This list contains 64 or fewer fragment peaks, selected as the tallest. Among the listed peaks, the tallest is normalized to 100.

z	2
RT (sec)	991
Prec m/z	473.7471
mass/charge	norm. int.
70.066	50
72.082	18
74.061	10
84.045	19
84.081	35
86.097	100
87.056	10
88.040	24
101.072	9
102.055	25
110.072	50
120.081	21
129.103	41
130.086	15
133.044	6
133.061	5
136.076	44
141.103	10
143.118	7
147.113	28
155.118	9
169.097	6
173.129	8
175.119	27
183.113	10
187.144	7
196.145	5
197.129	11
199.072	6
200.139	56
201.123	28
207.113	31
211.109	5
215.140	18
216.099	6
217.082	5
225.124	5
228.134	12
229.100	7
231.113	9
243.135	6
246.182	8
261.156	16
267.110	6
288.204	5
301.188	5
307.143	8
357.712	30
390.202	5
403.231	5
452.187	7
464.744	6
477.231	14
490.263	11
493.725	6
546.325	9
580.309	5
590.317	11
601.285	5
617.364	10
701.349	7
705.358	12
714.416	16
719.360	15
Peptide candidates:
#1 NLELSENK | 95%
Modifications: none
Precursor mass error: +3.1 ppm
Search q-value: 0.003
Annotated peaks: 147.113 y1; 261.156 y2; 390.202 y3; 477.231 y4; 590.317 y5; 719.360 y6; 228.134 b2; 129.103 y1-H2O; 130.086 y1-NH3; 701.349 y6-H2O; 211.109 b2-NH3; 87.056 a1; 200.139 a2; 464.744 prec-H2O++; 84.045 imm(E-H2O); 84.081 imm(K-NH3); 86.097 imm(L/I); 102.055 imm(E)

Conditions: Cleaved with trypsin. Precursors were fragmented using HCD.